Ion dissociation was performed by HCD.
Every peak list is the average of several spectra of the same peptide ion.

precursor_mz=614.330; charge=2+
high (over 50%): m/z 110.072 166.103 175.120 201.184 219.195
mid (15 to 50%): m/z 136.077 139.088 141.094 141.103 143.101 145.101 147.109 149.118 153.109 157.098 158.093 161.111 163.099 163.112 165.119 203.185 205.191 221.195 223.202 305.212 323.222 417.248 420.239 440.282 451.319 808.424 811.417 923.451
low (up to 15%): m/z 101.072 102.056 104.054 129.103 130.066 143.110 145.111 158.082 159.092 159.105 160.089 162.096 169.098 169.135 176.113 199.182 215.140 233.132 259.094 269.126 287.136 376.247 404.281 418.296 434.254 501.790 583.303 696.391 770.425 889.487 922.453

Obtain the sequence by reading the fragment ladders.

For precursor m/z 614.330 and charge 2+: neutral mass 1226.645 Da.

y ladder (C-terminus first), start = water + proton (19.018):
y1 175.120: +156.102 = R
y3 417.248: +242.128 = a gap (could be E + L/I, in either order)
y? 808.424: +391.176 = a gap, not read here
Mass difference, last y ion to MH+: 419.23 = D with the terminal +304.21

The b series goes from the N-terminus, and its starting value is a proton (1.007):
b1 420.239: +419.232 = D with the terminal +304.21
b2 583.303: +163.064 = Y
b3 696.391: +113.088 = L/I
b4 811.417: +115.026 = D
The gap from the last b ion to the whole peptide (MH+, less water) is 398.23, which corresponds to a gap, not read here

That gives [iTRAQ8plex]-DYLD[242.128 Da]R; these steps do not settle the rest. Each L may be isoleucine.

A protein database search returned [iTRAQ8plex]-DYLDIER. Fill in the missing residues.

242.128: IE, 242.127 by calculation
Calculated mass 1226.645 Da; observed 1226.645 Da.

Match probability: 0.98
Assigned peaks: y1 175.12; b1 420.24; y3 417.25; cleaved tag 305.21; immonium Y 136.08; b4 811.42; y6 808.42; y1-NH3 158.09; immonium E 102.06; b2 583.30; y2-NH3 287.14; b3 696.39